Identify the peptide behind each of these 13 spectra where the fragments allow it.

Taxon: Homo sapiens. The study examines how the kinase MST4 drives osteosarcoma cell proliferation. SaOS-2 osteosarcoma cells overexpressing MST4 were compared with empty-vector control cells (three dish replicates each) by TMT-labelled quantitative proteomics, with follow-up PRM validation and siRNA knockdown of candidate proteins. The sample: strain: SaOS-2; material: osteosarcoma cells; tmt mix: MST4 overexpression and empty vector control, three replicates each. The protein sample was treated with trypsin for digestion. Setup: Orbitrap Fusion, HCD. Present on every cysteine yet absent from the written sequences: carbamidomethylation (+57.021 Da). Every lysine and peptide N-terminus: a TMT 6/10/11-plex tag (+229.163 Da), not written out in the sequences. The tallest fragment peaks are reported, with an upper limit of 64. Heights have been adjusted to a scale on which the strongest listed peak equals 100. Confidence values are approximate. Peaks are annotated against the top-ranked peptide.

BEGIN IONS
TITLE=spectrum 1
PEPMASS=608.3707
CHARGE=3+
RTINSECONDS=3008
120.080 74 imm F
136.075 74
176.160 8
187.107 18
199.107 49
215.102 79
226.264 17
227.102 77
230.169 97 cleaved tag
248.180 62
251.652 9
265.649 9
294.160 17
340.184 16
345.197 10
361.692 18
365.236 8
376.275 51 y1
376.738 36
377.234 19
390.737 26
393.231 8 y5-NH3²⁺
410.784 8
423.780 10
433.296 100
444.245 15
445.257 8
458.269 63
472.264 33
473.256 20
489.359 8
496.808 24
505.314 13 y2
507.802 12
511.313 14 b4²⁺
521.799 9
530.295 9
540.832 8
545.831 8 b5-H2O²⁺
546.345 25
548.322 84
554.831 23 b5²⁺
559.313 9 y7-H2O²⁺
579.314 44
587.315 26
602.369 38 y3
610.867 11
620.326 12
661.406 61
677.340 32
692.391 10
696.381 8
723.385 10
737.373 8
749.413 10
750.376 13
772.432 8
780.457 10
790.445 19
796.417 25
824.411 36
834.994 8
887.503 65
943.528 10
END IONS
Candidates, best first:
1. KTWFSIPEK	medium

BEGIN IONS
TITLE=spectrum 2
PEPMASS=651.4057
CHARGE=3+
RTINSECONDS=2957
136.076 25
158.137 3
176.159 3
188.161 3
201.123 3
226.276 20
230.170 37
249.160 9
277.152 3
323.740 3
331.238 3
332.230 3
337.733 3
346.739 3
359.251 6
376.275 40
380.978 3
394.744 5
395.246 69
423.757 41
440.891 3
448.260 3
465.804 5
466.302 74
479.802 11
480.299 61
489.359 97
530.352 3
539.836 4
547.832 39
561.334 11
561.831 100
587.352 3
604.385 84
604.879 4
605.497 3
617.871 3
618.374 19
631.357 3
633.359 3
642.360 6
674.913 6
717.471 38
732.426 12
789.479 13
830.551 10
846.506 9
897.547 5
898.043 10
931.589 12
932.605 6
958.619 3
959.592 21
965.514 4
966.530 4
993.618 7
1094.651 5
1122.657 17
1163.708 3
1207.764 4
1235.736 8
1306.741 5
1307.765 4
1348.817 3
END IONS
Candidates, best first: no peptide assigned

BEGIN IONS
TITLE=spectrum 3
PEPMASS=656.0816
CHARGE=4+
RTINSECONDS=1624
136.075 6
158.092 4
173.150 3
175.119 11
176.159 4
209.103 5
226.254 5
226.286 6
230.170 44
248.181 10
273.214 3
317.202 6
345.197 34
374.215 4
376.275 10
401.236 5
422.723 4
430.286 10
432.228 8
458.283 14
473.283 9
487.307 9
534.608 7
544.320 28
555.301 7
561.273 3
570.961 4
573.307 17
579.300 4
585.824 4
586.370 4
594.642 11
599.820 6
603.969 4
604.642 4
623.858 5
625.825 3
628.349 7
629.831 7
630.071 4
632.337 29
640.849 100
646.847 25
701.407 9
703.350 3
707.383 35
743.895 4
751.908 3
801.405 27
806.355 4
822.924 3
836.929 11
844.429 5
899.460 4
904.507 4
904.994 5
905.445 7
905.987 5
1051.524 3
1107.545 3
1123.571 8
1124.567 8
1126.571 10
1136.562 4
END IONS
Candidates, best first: not identified

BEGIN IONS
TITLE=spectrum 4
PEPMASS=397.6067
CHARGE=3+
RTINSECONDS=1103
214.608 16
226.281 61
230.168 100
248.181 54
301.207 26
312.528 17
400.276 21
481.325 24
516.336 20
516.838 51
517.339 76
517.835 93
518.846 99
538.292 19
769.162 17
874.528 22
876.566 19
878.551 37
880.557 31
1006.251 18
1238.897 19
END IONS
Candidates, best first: no peptide assigned

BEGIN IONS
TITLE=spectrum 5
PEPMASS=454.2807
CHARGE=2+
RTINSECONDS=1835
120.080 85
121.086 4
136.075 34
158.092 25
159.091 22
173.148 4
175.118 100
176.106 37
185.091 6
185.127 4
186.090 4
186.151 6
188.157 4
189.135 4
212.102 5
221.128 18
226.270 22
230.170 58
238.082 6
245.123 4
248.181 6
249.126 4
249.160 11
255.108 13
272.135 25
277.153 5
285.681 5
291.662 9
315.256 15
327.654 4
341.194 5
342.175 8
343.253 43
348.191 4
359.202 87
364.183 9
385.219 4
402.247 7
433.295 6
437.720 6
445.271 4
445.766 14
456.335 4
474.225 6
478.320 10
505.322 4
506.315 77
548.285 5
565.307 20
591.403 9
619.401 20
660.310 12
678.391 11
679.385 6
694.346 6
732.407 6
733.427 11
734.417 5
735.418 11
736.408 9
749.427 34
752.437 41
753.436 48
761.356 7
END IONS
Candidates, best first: no confident match

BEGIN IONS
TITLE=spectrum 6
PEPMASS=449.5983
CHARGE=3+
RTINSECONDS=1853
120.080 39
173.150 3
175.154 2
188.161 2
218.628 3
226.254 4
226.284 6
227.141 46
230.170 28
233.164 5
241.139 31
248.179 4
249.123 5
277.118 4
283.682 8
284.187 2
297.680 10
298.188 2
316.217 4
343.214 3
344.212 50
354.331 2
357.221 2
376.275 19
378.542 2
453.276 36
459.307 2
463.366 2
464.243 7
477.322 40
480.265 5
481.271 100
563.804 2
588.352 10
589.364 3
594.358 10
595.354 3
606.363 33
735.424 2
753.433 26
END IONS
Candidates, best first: none found

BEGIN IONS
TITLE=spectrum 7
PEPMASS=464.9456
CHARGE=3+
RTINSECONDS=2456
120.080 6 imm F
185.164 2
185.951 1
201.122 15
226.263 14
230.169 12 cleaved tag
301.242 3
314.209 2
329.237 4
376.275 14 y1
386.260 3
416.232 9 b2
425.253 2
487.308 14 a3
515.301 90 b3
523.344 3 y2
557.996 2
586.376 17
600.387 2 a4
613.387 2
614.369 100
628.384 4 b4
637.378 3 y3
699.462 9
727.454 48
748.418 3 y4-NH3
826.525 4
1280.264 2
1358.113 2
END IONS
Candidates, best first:
1. EGVIQNFK	fairly high
Share of listed intensity explained: 41%

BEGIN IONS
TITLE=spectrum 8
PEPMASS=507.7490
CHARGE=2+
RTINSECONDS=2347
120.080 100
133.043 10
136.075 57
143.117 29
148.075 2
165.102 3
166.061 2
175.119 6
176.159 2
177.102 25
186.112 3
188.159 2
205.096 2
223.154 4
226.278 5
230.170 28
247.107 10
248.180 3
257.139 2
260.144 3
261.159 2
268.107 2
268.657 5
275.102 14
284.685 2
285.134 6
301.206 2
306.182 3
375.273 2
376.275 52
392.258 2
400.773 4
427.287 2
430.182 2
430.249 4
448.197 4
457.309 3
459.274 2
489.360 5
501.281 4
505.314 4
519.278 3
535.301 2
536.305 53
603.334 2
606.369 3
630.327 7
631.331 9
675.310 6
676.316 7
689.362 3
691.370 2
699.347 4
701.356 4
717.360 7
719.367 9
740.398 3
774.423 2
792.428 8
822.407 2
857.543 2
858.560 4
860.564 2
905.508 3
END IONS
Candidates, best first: unknown

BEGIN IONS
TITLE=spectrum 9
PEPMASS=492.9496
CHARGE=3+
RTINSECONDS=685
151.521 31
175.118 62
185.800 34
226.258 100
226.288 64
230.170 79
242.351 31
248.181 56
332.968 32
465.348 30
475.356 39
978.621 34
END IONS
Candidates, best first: unknown

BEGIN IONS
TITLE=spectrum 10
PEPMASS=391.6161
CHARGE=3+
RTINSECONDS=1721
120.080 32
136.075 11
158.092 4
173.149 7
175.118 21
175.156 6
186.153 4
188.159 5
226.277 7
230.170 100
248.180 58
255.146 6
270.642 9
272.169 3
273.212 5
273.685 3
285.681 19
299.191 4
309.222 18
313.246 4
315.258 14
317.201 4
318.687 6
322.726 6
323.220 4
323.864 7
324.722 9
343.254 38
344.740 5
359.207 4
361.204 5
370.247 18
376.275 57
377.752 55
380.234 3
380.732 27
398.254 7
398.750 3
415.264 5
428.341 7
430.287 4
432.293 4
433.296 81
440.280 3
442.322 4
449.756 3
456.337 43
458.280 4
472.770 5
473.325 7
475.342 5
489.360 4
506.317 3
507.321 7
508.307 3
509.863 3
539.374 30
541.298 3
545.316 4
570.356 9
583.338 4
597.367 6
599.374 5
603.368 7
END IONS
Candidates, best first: unassigned

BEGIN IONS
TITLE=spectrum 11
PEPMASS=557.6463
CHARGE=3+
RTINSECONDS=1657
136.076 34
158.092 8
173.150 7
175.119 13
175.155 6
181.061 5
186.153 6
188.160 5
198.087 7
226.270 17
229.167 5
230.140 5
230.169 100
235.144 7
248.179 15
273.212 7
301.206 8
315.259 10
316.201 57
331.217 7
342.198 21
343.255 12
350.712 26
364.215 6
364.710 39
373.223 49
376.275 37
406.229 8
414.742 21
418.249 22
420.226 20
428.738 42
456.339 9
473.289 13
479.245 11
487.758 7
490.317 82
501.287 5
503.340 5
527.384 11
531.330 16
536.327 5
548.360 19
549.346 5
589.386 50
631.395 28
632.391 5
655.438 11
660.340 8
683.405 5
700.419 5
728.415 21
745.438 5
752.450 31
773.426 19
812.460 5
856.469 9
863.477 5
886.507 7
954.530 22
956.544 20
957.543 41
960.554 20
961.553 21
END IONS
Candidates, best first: no confident match

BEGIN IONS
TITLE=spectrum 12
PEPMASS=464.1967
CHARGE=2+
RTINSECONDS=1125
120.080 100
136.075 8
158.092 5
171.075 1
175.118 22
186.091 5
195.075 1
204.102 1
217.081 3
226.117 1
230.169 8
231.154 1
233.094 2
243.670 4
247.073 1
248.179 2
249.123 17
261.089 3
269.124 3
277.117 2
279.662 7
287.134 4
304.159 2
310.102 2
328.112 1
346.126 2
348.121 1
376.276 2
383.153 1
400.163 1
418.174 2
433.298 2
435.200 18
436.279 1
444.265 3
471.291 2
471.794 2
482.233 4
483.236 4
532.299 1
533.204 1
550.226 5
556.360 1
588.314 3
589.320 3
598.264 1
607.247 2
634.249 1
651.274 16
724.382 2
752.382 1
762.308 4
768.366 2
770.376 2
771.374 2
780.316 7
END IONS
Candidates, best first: unidentified

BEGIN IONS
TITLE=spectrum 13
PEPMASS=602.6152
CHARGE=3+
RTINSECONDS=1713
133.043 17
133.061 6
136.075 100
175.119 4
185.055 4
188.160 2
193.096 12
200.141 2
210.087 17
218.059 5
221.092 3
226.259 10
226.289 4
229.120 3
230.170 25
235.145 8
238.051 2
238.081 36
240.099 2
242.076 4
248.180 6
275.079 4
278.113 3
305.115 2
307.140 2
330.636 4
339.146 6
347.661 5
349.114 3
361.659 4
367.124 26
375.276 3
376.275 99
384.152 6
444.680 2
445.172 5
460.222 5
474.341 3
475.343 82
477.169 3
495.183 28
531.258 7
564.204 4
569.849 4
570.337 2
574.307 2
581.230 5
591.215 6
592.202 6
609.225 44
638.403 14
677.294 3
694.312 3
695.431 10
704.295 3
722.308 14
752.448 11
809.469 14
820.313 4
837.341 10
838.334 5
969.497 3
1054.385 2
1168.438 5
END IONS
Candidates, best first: no reliable match